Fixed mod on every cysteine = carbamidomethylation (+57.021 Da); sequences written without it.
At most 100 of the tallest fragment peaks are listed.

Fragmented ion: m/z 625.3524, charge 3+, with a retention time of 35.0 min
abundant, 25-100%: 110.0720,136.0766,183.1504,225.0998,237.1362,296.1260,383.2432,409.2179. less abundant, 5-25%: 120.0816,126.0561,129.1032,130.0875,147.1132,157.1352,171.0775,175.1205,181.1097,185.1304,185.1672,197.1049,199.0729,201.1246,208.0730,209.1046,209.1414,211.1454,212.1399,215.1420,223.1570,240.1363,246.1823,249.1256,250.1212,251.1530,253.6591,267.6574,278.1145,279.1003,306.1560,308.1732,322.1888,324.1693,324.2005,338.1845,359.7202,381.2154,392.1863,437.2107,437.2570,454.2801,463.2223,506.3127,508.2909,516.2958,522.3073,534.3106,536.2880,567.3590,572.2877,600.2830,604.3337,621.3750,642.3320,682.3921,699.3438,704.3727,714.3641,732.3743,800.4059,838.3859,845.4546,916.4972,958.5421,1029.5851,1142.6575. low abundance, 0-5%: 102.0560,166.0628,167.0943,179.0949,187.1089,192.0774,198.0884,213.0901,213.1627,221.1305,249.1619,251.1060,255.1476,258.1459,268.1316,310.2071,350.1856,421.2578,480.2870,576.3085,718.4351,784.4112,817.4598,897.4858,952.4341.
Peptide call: (pyro)-QSPLVSHLALYDIAHVK, probability 0.99
Modifications: cyclisation to pyroglutamate on the N-terminus
Elemental formula: C87H136N22O24
Share of listed intensity explained: 54%
Bonds covered: 13 of 16
Precursor neutral mass: 1873.035 Da
Stretches of unproven order: Q1-S2, V5-H7
Identified fragments: y_1 (147.1132), y_2 (246.1823), y_3 (383.2432), y_4 (454.2801), y_5 (567.3590), y_6 (682.3921), y_8 (958.5421), y_10 (1142.6575), b_2 (199.0729), b_3 (296.1260), b_4 (409.2179), b_7 (732.3743), b_8 (845.4546), b_9 (916.4972), b_10 (1029.5851), y_1-H2O (129.1032), y_1-NH3 (130.0875), y_4-NH3 (437.2570), b_3-H2O (278.1145), b_3-NH3 (279.1003), b_4-NH3 (392.1863), b_7-H2O (714.3641), a_2 (171.0775), a_3 (268.1316), a_4 (381.2154), a_7 (704.3727), a_8 (817.4598), internal VSH-H2O (306.1560), internal AHV (308.1732), internal HLA (322.1888), internal VSH (324.1693), internal SHL (338.1845), internal IAHV (421.2578), internal ALYD (463.2223), internal PLVSH (534.3106), Imm-H (110.0720), Imm-Y (136.0766)

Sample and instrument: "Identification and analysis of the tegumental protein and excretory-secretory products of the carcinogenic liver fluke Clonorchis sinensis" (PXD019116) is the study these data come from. The study's record names Rattus norvegicus and Clonorchis sinensis. Conditions of this sample: time: adult stage. Enzyme: trypsin. Instrument for these spectra: LTQ Orbitrap Elite.